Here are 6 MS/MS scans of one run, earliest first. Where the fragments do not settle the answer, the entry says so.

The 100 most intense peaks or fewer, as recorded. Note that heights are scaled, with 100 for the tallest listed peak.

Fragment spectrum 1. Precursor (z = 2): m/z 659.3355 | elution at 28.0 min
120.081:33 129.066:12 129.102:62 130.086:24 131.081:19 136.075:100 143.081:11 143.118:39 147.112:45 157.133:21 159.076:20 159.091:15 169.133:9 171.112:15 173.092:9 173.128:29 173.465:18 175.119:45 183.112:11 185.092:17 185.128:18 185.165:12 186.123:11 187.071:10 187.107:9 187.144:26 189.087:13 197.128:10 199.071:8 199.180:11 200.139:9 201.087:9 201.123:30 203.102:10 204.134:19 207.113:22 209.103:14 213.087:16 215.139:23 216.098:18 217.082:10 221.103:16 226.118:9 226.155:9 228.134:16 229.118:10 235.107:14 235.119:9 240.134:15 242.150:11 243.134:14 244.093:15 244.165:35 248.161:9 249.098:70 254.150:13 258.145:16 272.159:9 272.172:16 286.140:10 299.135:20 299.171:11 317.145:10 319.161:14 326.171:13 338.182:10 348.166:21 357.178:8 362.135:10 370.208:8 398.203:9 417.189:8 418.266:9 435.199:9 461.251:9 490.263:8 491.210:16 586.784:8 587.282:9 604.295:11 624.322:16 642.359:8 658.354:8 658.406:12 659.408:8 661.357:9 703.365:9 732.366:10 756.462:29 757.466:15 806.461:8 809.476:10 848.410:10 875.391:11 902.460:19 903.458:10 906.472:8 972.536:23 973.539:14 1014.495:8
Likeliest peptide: SAGTVAQVLGN(deam)DGK
Probability: 0.98
Mods: deamidation on N11
Monoisotopic mass: 1316.6572 Da
Precursor mass error: -0.6 ppm
Matched intensity: 21%
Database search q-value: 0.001
Identified fragments:
147.112 y1
204.134 y2
319.161 y3
491.210 y5
604.295 y6
703.365 y7
902.460 y9
159.076 b2
216.098 b3
317.145 b4
129.102 y1-H2O
130.086 y1-NH3
186.123 y2-H2O
187.107 y2-NH3
299.135 b4-H2O
398.203 b5-H2O
131.081 a2
903.458 y9 isotope

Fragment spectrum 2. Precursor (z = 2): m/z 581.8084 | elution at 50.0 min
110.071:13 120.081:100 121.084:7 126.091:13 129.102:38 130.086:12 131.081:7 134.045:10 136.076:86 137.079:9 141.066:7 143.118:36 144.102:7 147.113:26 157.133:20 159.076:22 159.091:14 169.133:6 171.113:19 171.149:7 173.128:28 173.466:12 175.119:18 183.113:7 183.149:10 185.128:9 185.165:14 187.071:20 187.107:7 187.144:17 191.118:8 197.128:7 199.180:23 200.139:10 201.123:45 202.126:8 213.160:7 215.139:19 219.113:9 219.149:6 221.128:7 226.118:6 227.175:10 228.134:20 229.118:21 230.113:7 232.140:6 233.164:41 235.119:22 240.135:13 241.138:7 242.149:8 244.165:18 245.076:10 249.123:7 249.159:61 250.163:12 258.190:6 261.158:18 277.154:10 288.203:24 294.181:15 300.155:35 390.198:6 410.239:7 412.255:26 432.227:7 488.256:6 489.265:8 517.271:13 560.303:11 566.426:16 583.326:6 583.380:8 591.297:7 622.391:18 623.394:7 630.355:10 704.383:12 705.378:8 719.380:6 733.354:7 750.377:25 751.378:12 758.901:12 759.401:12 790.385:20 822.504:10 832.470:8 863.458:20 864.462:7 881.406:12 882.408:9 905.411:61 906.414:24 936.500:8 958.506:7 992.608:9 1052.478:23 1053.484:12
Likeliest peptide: DALLW(kyn)AVENK
Probability: 0.40
Identified fragments:
147.113 y1
261.158 y2
390.198 y3
489.265 y4
560.303 y5
750.377 y6
863.458 y7
187.071 b2
300.155 b3
129.102 y1-H2O
130.086 y1-NH3
733.354 y6-NH3
159.076 a2
159.091 imm W
751.378 y6 isotope
864.462 y7 isotope

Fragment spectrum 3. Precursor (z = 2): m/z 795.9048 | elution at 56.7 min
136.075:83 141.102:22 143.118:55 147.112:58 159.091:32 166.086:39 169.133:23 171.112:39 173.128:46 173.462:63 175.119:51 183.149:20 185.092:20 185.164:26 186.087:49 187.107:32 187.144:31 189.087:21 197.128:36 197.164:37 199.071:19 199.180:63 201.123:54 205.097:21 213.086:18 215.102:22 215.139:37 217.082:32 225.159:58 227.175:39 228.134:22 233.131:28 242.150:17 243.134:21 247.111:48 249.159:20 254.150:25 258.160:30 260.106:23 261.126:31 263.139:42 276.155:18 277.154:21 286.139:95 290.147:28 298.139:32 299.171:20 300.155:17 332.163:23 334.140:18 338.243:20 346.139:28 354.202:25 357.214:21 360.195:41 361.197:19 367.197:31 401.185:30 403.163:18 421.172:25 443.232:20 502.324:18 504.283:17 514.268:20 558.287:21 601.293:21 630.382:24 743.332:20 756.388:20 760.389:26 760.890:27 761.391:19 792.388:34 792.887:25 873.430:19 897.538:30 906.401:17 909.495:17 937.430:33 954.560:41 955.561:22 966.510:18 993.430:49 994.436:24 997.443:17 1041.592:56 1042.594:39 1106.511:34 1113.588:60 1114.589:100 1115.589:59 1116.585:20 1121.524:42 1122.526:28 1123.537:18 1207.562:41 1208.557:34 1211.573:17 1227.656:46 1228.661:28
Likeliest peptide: DTFGESGPAVQLLEK
Probability: 0.90
Mods: none
Monoisotopic mass: 1589.7937 Da
Precursor mass error: +0.8 ppm
Matched intensity: 16%
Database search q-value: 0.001
Identified fragments:
147.112 y1
276.155 y2
502.324 y4
630.382 y5
897.538 y8
954.560 y9
1041.592 y10
1227.656 y12
217.082 b2
421.172 b4
199.071 b2-H2O
346.139 b3-H2O
403.163 b4-H2O
189.087 a2
955.561 y9 isotope
1042.594 y10 isotope
1228.661 y12 isotope

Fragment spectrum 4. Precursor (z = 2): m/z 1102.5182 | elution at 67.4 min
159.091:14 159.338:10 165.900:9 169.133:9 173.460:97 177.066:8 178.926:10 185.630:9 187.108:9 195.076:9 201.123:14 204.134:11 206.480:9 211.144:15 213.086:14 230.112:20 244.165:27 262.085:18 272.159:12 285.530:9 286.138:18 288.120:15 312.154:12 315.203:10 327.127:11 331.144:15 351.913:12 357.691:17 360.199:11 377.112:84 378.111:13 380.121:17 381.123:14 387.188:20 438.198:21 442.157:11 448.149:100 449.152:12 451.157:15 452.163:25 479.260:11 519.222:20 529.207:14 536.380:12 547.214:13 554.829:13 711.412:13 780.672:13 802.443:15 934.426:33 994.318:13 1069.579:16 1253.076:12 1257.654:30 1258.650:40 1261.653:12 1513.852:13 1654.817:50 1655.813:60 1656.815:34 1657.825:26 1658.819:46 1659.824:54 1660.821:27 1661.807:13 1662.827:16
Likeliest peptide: C(cam)TDAVPDNAPILYEYGAFGK via the M+3 peak
Probability: 0.90
Mods: carbamidomethylation on C1
Monoisotopic mass: 2200.0147 Da
Matched intensity: 47%
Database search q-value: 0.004
Identified fragments:
204.134 y2
479.260 y5
934.426 y8
1257.654 y11
1654.817 y15
262.085 b2
377.112 b3
448.149 b4
547.214 b5
187.108 y2-NH3
529.207 b5-H2O
519.222 a5
286.138 internal DAV
288.120 internal TDA
312.154 internal VPD
327.127 internal PDN
387.188 internal TDAV
378.111 b3 isotope
449.152 b4 isotope
1258.650 y11 isotope
1655.813 y15 isotope
1656.815 y15 2nd isotope
1657.825 y15 3rd isotope

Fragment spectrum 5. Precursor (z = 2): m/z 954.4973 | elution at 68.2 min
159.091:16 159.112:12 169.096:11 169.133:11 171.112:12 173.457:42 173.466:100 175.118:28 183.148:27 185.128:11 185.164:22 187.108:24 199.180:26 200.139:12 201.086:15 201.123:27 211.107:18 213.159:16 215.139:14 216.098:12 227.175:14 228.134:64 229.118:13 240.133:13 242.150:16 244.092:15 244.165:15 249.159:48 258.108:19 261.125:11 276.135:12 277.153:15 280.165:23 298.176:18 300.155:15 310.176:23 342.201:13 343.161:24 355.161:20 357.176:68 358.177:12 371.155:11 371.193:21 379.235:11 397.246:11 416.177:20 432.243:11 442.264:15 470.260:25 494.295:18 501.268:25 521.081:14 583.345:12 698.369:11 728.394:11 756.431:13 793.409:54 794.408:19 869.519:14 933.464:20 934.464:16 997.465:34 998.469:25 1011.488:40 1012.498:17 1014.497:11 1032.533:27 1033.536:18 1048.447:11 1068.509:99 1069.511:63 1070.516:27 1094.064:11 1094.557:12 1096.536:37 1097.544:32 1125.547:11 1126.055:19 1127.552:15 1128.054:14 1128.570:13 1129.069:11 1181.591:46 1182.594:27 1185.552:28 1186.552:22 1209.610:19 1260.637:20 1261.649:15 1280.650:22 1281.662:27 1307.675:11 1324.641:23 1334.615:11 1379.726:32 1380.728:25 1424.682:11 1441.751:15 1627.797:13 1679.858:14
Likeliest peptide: VQELLDIVGM(ox)PSDAIYK via the M+1 peak
Probability: 0.99
Mods: oxidation on M10
Monoisotopic mass: 1905.9758 Da
Matched intensity: 34%
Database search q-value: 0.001
Identified fragments:
310.176 y2
494.295 y4
793.409 y7
997.465 y9
1096.536 y10
1209.610 y11
1324.641 y12
1679.858 y15
228.134 b2
357.176 b3
470.260 b4
583.345 b5
698.369 b6
933.464 y9-CH4SO
1032.533 y10-CH4SO
1260.637 y12-CH4SO
211.107 b2-NH3
1280.650 b12-H2O
200.139 a2
442.264 a4
300.155 internal DAI
342.201 internal LLD
371.155 internal PSDA
371.193 internal QEL
358.177 b3 isotope
794.408 y7 isotope
934.464 y9-CH4SO isotope
998.469 y9 isotope
1033.536 y10-CH4SO isotope
1097.544 y10 isotope
1261.649 y12-CH4SO isotope
1281.662 b12-H2O isotope

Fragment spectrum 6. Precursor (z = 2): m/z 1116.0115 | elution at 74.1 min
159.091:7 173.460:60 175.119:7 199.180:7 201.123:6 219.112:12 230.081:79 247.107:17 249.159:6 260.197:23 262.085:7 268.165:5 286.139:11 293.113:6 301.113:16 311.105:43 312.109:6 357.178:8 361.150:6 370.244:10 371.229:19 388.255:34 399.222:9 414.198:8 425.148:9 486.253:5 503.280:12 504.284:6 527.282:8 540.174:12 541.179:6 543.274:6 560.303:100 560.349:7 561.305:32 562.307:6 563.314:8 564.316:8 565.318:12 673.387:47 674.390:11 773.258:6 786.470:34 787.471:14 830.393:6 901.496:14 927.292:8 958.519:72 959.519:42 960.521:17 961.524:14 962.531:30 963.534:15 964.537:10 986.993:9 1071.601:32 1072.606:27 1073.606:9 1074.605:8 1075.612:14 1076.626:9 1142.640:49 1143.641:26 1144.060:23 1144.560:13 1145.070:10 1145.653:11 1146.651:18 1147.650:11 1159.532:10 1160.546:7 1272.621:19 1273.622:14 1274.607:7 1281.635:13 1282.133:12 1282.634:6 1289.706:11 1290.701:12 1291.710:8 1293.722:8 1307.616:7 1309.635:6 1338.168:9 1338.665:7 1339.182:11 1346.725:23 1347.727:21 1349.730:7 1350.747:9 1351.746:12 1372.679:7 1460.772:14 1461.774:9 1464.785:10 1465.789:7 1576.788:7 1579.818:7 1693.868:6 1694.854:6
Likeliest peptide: YM(ox)NDNDNGFALGDIIGDQLK via the M+2 peak
Probability: 0.98
Mods: oxidation on M2
Monoisotopic mass: 2228.0056 Da
Matched intensity: 60%
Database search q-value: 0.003
Identified fragments:
260.197 y2
388.255 y3
503.280 y4
560.303 y5
673.387 y6
786.470 y7
901.496 y8
958.519 y9
1071.601 y10
1142.640 y11
1289.706 y12
1346.725 y13
1460.772 y14
311.105 b2
425.148 b3
540.174 b4
370.244 y3-H2O
371.229 y3-NH3
486.253 y4-NH3
543.274 y5-NH3
563.314 y11-NH3++
247.107 b2-CH4SO
361.150 b3-CH4SO
219.112 internal FA
262.085 internal M(ox)N
286.139 internal LGD
301.113 internal GDQ
357.178 internal DQL
399.222 internal LGDI
414.198 internal IGDQ
312.109 b2 isotope
504.284 y4 isotope
541.179 b4 isotope
561.305 y5 isotope
562.307 y5 2nd isotope
674.390 y6 isotope
787.471 y7 isotope
959.519 y9 isotope
960.521 y9 2nd isotope
961.524 y9 3rd isotope
1072.606 y10 isotope
1073.606 y10 2nd isotope
1074.605 y10 3rd isotope
1143.641 y11 isotope
1290.701 y12 isotope
1291.710 y12 2nd isotope
1347.727 y13 isotope
1461.774 y14 isotope

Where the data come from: Peptides were generated by digestion with trypsin. Run on Orbitrap Fusion, fragmented with HCD.